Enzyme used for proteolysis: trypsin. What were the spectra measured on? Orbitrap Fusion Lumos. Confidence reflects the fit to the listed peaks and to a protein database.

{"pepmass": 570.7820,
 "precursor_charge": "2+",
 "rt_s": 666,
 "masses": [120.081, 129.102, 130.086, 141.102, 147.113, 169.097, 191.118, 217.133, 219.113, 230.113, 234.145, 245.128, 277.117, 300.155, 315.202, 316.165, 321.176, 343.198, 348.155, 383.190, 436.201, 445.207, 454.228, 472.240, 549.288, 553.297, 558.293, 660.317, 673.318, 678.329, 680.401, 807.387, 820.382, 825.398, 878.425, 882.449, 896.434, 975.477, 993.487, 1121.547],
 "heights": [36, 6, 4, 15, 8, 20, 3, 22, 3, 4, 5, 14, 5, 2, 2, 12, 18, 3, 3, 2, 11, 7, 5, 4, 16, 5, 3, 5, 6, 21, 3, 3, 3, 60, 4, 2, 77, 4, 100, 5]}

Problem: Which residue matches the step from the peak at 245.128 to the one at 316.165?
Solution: For a gap of 71.037, the match is alanine (A), with residue mass 71.037.

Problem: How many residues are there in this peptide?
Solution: The peptide has 10 residues.

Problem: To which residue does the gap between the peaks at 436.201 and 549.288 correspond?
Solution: The gap comes to 113.087. The residue that fits is leucine or isoleucine (L/I), residue mass 113.084.

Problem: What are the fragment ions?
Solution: 147.113 y1 +K | 234.145 y2 +S | 321.176 y3 +S | 436.201 y4 +D | 549.288 y5 +L | 678.329 y6 +E | 825.398 y7 +F | 896.434 y8 +A | 993.487 y9 +P | 245.128 b2 +FP | 316.165 b3 +A | 820.382 b7 | 129.102 y1-H2O | 130.086 y1-NH3 | 660.317 y6-H2O | 807.387 y7-H2O | 878.425 y8-H2O | 975.477 y9-H2O | 217.133 a2 | 141.102 int PA-CO | 169.097 int PA | 191.118 int AF-CO | 219.113 int AF | 277.117 int FE | 348.155 int AFE | 445.207 int PAFE | 558.293 int PAFEL | 673.318 int PAFELD | 120.081 immonium F

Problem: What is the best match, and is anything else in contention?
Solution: FPAFELDSSK [99%]

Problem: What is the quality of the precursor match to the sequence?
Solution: m/z calculated: 570.7822. Resulting error: -0.4 ppm.

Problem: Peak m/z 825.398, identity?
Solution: m/z 825.398, ion y7, the last 7 residues (FELDSSK), charge 1+.

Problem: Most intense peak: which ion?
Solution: m/z 993.487 is identified as y9, representing the last 9 residues (PAFELDSSK), charge 1+.

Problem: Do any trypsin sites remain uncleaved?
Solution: None were missed.